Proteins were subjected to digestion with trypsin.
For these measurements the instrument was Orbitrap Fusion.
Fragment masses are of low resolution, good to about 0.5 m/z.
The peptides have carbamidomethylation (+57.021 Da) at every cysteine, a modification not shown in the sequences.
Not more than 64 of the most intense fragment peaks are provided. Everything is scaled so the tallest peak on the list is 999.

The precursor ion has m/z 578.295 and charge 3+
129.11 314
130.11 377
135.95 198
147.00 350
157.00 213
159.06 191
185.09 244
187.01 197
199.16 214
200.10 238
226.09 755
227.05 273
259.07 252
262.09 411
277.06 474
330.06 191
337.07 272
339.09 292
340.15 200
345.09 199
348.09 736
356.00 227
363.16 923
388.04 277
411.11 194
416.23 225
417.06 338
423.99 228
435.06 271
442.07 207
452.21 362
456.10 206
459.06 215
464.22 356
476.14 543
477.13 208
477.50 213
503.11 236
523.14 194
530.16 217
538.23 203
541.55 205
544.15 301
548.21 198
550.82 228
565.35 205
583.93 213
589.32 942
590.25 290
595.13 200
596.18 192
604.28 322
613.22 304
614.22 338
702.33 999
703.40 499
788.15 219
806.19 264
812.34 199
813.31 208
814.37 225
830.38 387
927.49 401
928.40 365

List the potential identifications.
M(+15.99)EASLEEPQILITDK, probability 0.99

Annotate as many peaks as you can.
147.00 y1 +K | 262.09 y2 +D | 363.16 y3 +T | 476.14 y4 +I | 589.32 y5 +L | 702.33 y6 +I | 830.38 y7 +Q | 416.23 y7²⁺ | 927.49 y8 +P | 464.22 y8²⁺ | 277.06 b2 +M(+15.99)E | 348.09 b3 +A | 435.06 b4 +S | 548.21 b5 +L | 806.19 b7 +EE | 452.21 b8²⁺ +P | 129.11 y1-H2O | 345.09 y3-H2O | 259.07 b2-H2O | 330.06 b3-H2O | 417.06 b4-H2O | 530.16 b5-H2O | 477.13 y4 isotope | 590.25 y5 isotope | 703.40 y6 isotope

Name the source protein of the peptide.
Chaperonin GroEL 2 (groEL2, Q10WQ4), residues 210 to 224.

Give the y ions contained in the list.
y1, y2, y3, y4, y5, y6, y7 and y8.